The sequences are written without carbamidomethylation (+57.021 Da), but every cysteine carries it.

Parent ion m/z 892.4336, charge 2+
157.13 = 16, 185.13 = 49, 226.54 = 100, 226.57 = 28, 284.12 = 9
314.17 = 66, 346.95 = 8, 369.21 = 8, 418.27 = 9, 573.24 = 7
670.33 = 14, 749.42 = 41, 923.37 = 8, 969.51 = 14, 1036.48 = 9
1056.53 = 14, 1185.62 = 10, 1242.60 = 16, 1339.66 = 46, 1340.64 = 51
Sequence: LAEMPADSGYPAYLGTK
Confidence in the match: 99%
Other possibilities: n/a
Modifications: none; Chemical formula: C80H122N18O26S; Calculated mass: 1782.8498 Da; Precursor mass error: +1.6 ppm; Share of listed intensity explained: 54%; Cleavages seen: 8 of 16; Observed mass: 1782.853 Da; Residues the ladder does not order: L1-A2, A6-D7, G9-Y10, P11-Y13, L14-K17
Fragment annotation: 157.13 -> a2 | 185.13 -> b2 | 314.17 -> b3 | 418.27 -> y4 | 670.33 -> y13^2+ | 749.42 -> y7 | 969.51 -> y9 | 1056.53 -> y10 | 1242.60 -> y12 | 1339.66 -> y13

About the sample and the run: Sample from Fomitopsis pinicola. Digest: trypsin. The mass spectrometer was Orbitrap Exploris 480.